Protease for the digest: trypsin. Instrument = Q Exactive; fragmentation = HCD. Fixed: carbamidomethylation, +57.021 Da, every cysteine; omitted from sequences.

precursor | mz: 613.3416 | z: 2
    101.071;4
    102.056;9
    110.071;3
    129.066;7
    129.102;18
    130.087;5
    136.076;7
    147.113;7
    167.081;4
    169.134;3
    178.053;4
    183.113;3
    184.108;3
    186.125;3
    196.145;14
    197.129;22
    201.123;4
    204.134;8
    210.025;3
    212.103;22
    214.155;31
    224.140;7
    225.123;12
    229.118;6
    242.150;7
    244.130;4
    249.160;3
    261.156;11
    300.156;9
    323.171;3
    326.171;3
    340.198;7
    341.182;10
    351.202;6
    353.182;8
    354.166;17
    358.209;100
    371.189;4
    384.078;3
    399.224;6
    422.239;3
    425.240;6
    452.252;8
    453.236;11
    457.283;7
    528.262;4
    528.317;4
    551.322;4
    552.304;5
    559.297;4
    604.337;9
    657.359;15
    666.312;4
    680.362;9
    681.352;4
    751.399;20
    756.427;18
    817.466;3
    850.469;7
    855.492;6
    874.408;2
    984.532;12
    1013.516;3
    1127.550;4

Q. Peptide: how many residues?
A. The peptide has 11 residues.

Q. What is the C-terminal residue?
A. Lysine, symbol K.

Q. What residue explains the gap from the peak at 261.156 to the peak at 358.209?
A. Measured gap 97.053 versus residue mass 97.053: a match to proline (P).

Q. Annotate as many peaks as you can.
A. 101.071 a1, 102.056 E immonium, 129.102 y1-H2O, 130.087 y1-NH3, 147.113 y1, 169.134 int(VP-CO), 184.108 int(PN-CO), 197.129 int(VP), 201.123 int(EV-CO), 212.103 int(PN), 214.155 a2, 224.140 b2-H2O, 225.123 b2-NH3, 229.118 int(EV), 242.150 b2, 244.130 y2-NH3, 261.156 y2, 300.156 int(VEA), 340.198 y3-H2O, 341.182 y3-NH3, 353.182 b3-H2O, 354.166 b3-NH3, 358.209 y3, 371.189 b3, 399.224 int(VVEA), 452.252 b4-H2O, 453.236 b4-NH3, 457.283 y4, 528.317 y5, 551.322 b5-H2O, 552.304 b5-NH3, 604.337 precursor-H2O 2+, 657.359 y6, 680.362 b6-H2O, 681.352 b6-NH3, 751.399 b7-H2O, 756.427 y7, 850.469 b8-H2O, 855.492 y8, 984.532 y9

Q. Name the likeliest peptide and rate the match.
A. QIEVVEAVPNK
Assignment confidence: 99%
Alternatives: nothing close

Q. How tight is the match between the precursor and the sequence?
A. Against the calculated m/z of 613.3430, the error is -2.2 ppm.

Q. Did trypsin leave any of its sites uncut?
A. Zero missed sites.

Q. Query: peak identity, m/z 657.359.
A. The peak at m/z 657.359 belongs to y6, i.e. the last 6 residues (EAVPNK), charge 1+.